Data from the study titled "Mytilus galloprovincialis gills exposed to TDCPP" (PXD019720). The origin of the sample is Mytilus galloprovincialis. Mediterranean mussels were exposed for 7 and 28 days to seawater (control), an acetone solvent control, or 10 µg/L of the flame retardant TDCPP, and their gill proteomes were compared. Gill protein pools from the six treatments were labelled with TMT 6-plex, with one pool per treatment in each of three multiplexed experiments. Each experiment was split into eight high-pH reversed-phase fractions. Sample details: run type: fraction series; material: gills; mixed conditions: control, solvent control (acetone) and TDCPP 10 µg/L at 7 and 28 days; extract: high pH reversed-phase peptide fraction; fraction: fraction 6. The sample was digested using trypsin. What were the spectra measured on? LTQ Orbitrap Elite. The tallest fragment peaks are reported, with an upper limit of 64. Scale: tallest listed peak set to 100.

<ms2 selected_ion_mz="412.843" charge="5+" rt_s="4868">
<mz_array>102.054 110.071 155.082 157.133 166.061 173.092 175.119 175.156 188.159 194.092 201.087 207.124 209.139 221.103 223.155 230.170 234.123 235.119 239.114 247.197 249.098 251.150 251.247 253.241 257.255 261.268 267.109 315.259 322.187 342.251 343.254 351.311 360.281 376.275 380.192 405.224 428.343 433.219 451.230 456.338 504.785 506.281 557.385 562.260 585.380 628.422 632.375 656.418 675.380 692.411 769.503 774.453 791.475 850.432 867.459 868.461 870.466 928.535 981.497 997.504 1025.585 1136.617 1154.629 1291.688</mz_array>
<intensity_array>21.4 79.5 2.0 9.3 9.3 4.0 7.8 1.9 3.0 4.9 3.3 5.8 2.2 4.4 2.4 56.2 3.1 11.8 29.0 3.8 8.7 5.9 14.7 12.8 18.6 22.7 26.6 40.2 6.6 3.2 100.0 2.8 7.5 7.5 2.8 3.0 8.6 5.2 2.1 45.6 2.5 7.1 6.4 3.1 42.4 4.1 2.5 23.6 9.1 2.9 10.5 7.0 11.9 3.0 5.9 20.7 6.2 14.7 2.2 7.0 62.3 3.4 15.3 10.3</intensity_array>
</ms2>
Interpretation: (+229.16)-LIEAIHEPHVC(+57.02)K(+229.16)R
Confidence: almost certain, 99%
Formula: C86[13C]8H156N24[15N]2O23S; Share of listed intensity explained: 78%; Cleavages seen: 11 of 12; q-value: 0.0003; Neutral mass: 2059.179 Da; Residues whose order the peaks leave open: C11-K12
Assigned peaks:
102.05,Imm-E
110.07,Imm-H
173.09,int. EA-CO
175.12,y1+
201.09,int. EA
207.12,int. PH-CO
223.16,int. IH-CO
230.17,intact tag
235.12,int. PH
239.11,int. HE-CO
249.10,int. HE-H2O
251.15,int. IH
267.11,int. HE
315.26,a1+
322.19,int. AIH
343.25,b1+
380.19,int. IHE
428.34,a2+
451.23,int. EAIH
456.34,b2+
504.79,y6-NH3++
557.39,a3+
585.38,b3+
628.42,a4+
656.42,b4+
675.38,y3-NH3+
692.41,y3+
769.50,b5+
774.45,y4-NH3+
791.48,y4+
928.54,y5+
1025.59,y6+
1136.62,y7-H2O+
1154.63,y7+
1291.69,y8+